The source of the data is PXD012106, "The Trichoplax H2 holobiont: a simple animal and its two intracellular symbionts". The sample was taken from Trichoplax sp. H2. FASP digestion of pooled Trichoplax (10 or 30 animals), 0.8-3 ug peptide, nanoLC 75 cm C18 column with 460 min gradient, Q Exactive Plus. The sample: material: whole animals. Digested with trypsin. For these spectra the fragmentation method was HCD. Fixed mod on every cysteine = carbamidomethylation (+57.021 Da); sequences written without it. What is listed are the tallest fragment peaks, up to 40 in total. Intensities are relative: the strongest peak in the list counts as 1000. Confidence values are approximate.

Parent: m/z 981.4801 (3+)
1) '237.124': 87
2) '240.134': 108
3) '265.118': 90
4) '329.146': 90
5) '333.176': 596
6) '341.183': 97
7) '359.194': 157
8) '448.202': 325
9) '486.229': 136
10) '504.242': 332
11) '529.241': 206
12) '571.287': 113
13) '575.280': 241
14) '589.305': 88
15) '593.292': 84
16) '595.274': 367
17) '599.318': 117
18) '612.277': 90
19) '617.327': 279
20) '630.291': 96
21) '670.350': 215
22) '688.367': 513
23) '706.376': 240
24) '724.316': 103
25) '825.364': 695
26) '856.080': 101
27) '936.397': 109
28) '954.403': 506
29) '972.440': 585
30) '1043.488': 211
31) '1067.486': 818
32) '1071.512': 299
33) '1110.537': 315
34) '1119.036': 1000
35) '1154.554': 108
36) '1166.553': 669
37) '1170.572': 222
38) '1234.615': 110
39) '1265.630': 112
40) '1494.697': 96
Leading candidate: GTVTYIAPPGNYTINDVVLETEFDGEK
Certainty: 99%
Alternatives: none found
Intensity explained: 79%
Bonds covered: 14 of 26
From protein: H(+)-transporting two-sector ATPase (TRIADDRAFT_50246, B3RW75)
Fragment assignments:
y20²⁺	1119.036
y9	1067.486
y7	825.364
y10	1166.553
y3	333.176
b7-H2O	688.367
y8	954.403
y5	595.274
b5-H2O	504.242
y4	448.202
y20-NH3²⁺	1110.537
b6-H2O	617.327
y10-NH3²⁺	575.280
b7	706.376
PPGNY internal	529.241
b4	359.194
y11	1265.630
b12	1234.615
y8-H2O	936.397
b3-H2O	240.134
y21²⁺	1154.554
y6	724.316
b4-H2O	341.183
y13	1494.697
PPGNYT internal	630.291
NDV internal	329.146
TY internal	265.118
TY-CO internal	237.124